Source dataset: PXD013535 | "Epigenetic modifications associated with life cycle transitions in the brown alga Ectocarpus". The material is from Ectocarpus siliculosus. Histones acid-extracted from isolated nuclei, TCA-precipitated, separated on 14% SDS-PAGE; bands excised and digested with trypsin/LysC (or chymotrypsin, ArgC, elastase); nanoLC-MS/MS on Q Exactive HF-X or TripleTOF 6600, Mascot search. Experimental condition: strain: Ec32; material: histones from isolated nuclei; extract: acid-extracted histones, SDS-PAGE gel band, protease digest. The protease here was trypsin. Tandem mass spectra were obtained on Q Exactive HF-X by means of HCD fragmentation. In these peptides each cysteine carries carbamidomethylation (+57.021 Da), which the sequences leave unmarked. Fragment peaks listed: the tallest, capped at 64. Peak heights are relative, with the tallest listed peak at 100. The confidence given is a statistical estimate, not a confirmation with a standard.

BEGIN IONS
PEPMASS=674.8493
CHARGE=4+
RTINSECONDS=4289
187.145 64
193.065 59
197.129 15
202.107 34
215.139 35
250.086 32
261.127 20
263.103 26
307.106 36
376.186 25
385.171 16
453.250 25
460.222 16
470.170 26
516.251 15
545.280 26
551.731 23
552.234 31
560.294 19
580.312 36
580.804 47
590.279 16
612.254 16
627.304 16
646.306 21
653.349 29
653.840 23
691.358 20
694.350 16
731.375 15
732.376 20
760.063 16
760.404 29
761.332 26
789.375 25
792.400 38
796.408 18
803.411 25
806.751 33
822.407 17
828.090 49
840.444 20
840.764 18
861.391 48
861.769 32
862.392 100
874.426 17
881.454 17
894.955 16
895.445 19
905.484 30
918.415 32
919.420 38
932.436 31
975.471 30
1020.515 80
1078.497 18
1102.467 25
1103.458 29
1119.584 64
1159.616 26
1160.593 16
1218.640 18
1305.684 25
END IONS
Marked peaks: y5 691.358; y6 792.400; y7 905.484; y7^2 453.250; y8 1020.515; y9 1119.584; y9^2 560.294; y10 1218.640; y11 1305.684; y11^2 653.349; y13^2 760.404; y16^2 894.955; y20^3 760.063; y22^3 828.090; y23^3 861.769; b2 215.139; b2-H2O 197.129; b10-NH3^2 545.280; b11-NH3 1160.593; b11-H2O^2 580.312; a2 187.145; internal PTAD 385.171
Peptide: LTGM[Oxidation]SFRVPTADVSVVDLTCRLDK
Match probability: 99%
Precursor error: +0.3 ppm
Protein match: glyceraldehyde-3-phosphate dehydrogenase (phosphorylating) (TPI/GAP, D7FP79)
Location: 479-502
Species: Ectocarpus siliculosus
Order taken from the database: G3-M4, S5-V8, P9-A11, D12-V13, C20-K24